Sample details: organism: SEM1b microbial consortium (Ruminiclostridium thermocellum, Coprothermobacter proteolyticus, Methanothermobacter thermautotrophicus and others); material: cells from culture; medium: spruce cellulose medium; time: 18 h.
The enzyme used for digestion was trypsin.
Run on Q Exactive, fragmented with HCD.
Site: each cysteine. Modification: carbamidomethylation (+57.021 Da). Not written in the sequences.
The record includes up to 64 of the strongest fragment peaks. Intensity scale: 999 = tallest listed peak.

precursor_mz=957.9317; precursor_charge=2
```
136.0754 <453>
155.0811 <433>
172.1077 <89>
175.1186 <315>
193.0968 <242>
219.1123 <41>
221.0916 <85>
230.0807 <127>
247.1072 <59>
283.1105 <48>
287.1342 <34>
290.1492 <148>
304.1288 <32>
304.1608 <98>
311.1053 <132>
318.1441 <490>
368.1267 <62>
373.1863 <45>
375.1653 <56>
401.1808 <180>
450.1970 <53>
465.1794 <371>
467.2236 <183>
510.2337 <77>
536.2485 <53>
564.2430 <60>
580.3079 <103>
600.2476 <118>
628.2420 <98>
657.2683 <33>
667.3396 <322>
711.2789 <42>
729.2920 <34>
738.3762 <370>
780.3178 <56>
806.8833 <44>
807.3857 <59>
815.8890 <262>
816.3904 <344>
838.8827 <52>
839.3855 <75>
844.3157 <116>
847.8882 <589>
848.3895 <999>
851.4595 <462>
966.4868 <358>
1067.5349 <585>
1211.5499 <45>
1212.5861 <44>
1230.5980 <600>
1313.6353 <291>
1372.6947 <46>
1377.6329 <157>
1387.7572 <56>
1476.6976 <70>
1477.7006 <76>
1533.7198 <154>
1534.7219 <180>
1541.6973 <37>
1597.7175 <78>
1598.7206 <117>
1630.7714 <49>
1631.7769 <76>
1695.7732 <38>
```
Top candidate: GYPGYM(ox)YTDLASIYER
Estimated confidence: about even, 50%
Not ruled out: GYPGYM(ox)YTDLASLYER [about even, 50%]
The I/L forms fit the peaks equally well.
Assigned peaks for the leading candidate:
mz,ion
175.1186,y1
304.1608,y2
467.2236,y3
580.3079,y4
667.3396,y5
738.3762,y6
851.4595,y7
966.4868,y8
1067.5349,y9
1230.5980,y10
1377.6329,y11
1597.7175,y13
847.8882,y14^2
221.0916,b2
318.1441,b3
375.1653,b4
287.1342,y2-NH3
450.1970,y3-NH3
1212.5861,y10-H2O
1313.6353,y11-CH4SO
1476.6976,y12-CH4SO
1533.7198,y13-CH4SO
1630.7714,y14-CH4SO
815.8890,y14-CH4SO^2
838.8827,y14-H2O^2
193.0968,a2
290.1492,a3
155.0811,internal PG
283.1105,internal YM(ox)-CO
311.1053,internal YM(ox)
368.1267,internal GYM(ox)
465.1794,internal PGYM(ox)
628.2420,internal PGYM(ox)Y
729.2920,internal PGYM(ox)YT
136.0754,immonium Y
816.3904,y14-CH4SO^2 13C
839.3855,y14-H2O^2 13C
848.3895,y14^2 13C
1477.7006,y12-CH4SO 13C
1534.7219,y13-CH4SO 13C
1598.7206,y13 13C
1631.7769,y14-CH4SO 13C